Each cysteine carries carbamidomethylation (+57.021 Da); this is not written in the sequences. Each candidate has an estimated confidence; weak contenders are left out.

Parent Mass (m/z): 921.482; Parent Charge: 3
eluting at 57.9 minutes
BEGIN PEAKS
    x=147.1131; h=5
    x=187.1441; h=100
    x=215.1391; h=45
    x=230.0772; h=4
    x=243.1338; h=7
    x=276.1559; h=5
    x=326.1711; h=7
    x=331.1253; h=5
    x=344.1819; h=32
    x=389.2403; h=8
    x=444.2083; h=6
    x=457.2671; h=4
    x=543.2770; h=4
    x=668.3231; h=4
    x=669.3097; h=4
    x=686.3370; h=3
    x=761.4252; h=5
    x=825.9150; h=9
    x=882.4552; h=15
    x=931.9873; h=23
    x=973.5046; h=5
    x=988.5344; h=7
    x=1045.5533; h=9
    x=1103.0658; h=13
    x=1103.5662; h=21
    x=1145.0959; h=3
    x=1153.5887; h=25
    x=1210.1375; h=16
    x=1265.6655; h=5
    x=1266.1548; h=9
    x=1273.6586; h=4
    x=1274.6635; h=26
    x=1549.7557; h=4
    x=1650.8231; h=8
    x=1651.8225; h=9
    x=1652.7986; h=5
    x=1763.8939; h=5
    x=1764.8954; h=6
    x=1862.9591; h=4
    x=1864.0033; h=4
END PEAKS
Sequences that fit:
* TIELTDNIVITFESGRPDQMILEK | confident
Theoretical neutral mass: 2761.4208 Da; Source protein: Netrin-G1 (NTNG1, Q9Y2I2); Location: 141-164; Taxon: Homo sapiens; Order not shown by the fragments: T1-I2, F12-E13, S14-R16, P17-D18, Q19-I21
Peak annotations: a2 = 187.1441, b2 = 215.1391, b3 = 344.1819, y22 2+ = 1274.6635, y20 2+ = 1153.5887, y16 2+ = 931.9873, y19 2+ isotope = 1103.5662, y21 2+ = 1210.1375, y15 2+ = 882.4552, y19 2+ = 1103.0658, y14 isotope = 1651.8225, y18 2+ = 1045.5533, y14 2+ = 825.9150, y3 = 389.2403, y14 = 1650.8231, b3-H2O = 326.1711, int(IE) = 243.1338, y17 2+ = 988.5344, int(LTDN) = 444.2083, y15 isotope = 1764.8954, y2 = 276.1559, y15 = 1763.8939, y6 = 761.4252, int(TDN) = 331.1253, y8 = 973.5046, y1 = 147.1131, b4 = 457.2671, y13 = 1549.7557, y16 = 1862.9591, y11 = 1273.6586, int(DN) = 230.0772

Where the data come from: Sample species: Homo sapiens. Digestion was done with trypsin. The fragmentation method was HCD.